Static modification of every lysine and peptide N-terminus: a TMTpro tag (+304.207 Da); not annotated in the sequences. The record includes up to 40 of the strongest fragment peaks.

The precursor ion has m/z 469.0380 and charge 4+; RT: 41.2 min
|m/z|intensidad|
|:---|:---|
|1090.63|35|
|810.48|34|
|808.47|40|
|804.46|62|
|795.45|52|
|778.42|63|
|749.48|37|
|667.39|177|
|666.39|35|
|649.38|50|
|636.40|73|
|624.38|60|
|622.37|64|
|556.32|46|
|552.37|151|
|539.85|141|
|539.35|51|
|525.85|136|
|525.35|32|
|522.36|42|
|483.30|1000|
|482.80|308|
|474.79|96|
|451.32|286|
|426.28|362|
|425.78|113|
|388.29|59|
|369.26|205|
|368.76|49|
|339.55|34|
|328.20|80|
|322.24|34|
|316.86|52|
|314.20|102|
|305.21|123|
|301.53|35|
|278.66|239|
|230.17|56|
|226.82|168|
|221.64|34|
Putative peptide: KNNLQDTK [0.99]
Molecular formula: C63[13C]21H144N16[15N]6O24
Error: -1.1 ppm
Share of listed intensity explained: 56%
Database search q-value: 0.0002
Neutral mass: 1872.123 Da
Annotated peaks: 451.32 is y1 | 552.37 is y2 | 667.39 is y3 | 795.45 is y4 | 369.26 is b1++ | 426.28 is b2++ | 483.30 is b3++ | 539.85 is b4++ | 649.38 is y3-H2O | 778.42 is y4-NH3 | 474.79 is b3-NH3++ | 305.21 is tag ion

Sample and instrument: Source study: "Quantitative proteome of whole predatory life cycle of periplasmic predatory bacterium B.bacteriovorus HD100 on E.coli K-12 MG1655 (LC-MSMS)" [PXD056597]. Organism: Bdellovibrio bacteriovorus HD100. Sample conditions: strain: HD100 and K-12 MG1655; material: cell pellet; genotype: wild type; medium: Ca/HEPES buffer. Digestion protease: trypsin. Recorded on Orbitrap Fusion Lumos.